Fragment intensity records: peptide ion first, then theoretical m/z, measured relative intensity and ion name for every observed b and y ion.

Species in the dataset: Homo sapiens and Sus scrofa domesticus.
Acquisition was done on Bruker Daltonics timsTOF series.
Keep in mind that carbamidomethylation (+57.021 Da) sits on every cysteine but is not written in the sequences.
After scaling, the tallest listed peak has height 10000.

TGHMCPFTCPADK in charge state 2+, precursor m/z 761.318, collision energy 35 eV
[296.135, 5425] <b_3>; [333.177, 3179] <y_3>; [430.230, 8218] <y_4>; [587.206, 5117] <b_5>; [590.260, 5659] <y_5>; [831.328, 2637] <b_7>; [838.376, 4807] <y_7>; [932.375, 775] <b_8>
[935.429, 10000] <y_8>; [1092.406, 1395] <b_9>; [1095.460, 853] <y_9>; [1226.500, 5815] <y_10>; [1260.496, 4573] <b_11>; [1375.523, 1938] <b_12>

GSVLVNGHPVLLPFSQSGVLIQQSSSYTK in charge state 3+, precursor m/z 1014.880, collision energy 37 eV
[248.160, 7593] <y_2>; [411.224, 4443] <y_3>; [456.282, 5186] <b_5>; [498.256, 5186] <y_4>; [570.325, 5000] <b_6>; [585.288, 5557] <y_5>; [642.377, 9258] <b_13++>; [672.320, 5000] <y_6>
[715.911, 7871] <b_14++>; [764.405, 2871] <b_8>; [800.378, 2407] <y_7>; [806.912, 5464] <y_15++>; [823.457, 10000] <b_16++>; [866.973, 6479] <b_17++>; [895.483, 7407] <b_18++>; [928.437, 3611] <y_8>
[928.973, 7314] <y_17++>; [945.018, 5278] <b_19++>; [985.515, 3704] <y_18++>; [1001.560, 3611] <b_20++>; [1041.521, 6387] <y_9>; [1058.102, 6479] <b_21++>; [1073.610, 7500] <b_11>; [1122.131, 5649] <b_22++>
[1154.605, 2500] <y_10>; [1186.694, 4536] <b_12>; [1229.676, 5186] <b_24++>; [1237.158, 4629] <y_23++>; [1273.192, 3611] <b_25++>; [1310.695, 3333] <y_12>; [1397.727, 3611] <y_13>; [1449.790, 4814] <y_27++>

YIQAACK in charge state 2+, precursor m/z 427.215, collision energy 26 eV
[277.155, 6211] <b_2>; [307.143, 5293] <y_2>; [378.181, 3071] <y_3>; [405.213, 3792] <b_3>; [449.218, 7319] <y_4>; [577.276, 10000] <y_5>; [690.360, 3071] <y_6>; [707.318, 5034] <b_6>

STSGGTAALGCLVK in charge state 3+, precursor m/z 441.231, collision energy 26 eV
[246.181, 6768] <y_2>; [359.265, 2230] <y_3>; [519.296, 4539] <y_4>; [562.247, 4385] <b_7>; [576.317, 6079] <y_5>; [689.401, 10000] <y_6>; [760.439, 4231] <y_7>; [831.476, 3999] <y_8>
[1046.566, 1769] <y_11>

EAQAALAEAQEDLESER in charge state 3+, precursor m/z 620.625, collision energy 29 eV
[329.146, 6753] <b_3>; [391.194, 7280] <y_3>; [400.183, 7368] <b_4>; [471.220, 4385] <b_5>; [503.228, 5176] <y_8++>; [520.236, 7104] <y_4>; [538.746, 5439] <y_9++>; [584.304, 7983] <b_6>
[603.268, 5088] <y_10++>; [633.320, 2896] <y_5>; [655.341, 8770] <b_7>; [748.347, 5264] <y_6>; [766.365, 877] <y_14++>; [784.384, 10000] <b_8>; [877.390, 6841] <y_7>; [983.479, 5967] <b_10>
[1005.448, 5176] <y_8>; [1227.549, 7017] <b_12>

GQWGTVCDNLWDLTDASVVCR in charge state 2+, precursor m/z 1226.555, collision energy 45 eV
[434.218, 5674] <y_3>; [533.286, 6484] <y_4>; [620.318, 5542] <y_5>; [629.304, 9458] <b_6>; [691.356, 7568] <y_6>; [806.383, 7974] <y_7>; [904.362, 7705] <b_8>; [907.430, 10000] <y_8>
[1020.514, 1351] <y_9>; [1131.489, 4866] <b_10>; [1135.541, 6216] <y_10>; [1321.620, 1216] <y_11>; [1432.595, 5000] <b_12>

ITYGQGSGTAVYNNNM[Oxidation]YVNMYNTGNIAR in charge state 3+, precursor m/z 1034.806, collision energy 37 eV
[473.283, 5164] <y_4>; [530.305, 5164] <y_5>; [563.282, 8024] <b_5>; [577.275, 9672] <y_10++>; [631.352, 5384] <y_6>; [707.336, 3516] <b_7>; [708.340, 5272] <y_12++>; [745.395, 6592] <y_7>
[908.458, 5492] <y_8>; [936.442, 10000] <b_10>; [1034.454, 5604] <y_17++>; [1035.510, 5164] <b_11>; [1039.499, 3956] <y_9>; [1153.542, 2636] <y_10>

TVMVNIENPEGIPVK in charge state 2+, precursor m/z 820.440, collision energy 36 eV
[332.164, 4534] <b_3>; [343.234, 10000] <y_3>; [431.232, 4268] <b_4>; [456.318, 5801] <y_4>; [513.340, 3799] <y_5>; [545.275, 3533] <b_5>; [658.359, 4333] <b_6>; [739.435, 5000] <y_7>
[787.402, 3201] <b_7>; [853.478, 2734] <y_8>; [901.445, 3467] <b_8>; [982.520, 3601] <y_9>; [1095.604, 3132] <y_10>; [1184.562, 2400] <b_11>; [1209.647, 3601] <y_11>; [1297.646, 600] <b_12>
[1308.716, 3933] <y_12>

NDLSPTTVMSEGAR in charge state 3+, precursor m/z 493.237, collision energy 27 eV
[303.178, 3086] <y_3>; [343.161, 958] <b_3>; [432.220, 10000] <y_4>; [519.252, 2979] <y_5>; [650.293, 9043] <y_6>; [749.361, 1170] <y_7>; [828.410, 5000] <b_8>; [850.409, 5317] <y_8>

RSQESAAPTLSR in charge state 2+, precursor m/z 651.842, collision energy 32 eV
[730.348, 10000] <b_7>; [802.442, 9102] <y_8>; [928.448, 5298] <b_9>; [931.484, 3999] <y_9>; [1146.575, 6602] <y_11>

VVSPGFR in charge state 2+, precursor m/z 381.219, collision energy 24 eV
[199.144, 630] <b_2>; [286.176, 451] <b_3>; [322.187, 775] <y_2>; [379.209, 1337] <y_3>; [476.262, 6177] <y_4>; [563.294, 10000] <y_5>; [662.362, 2527] <y_6>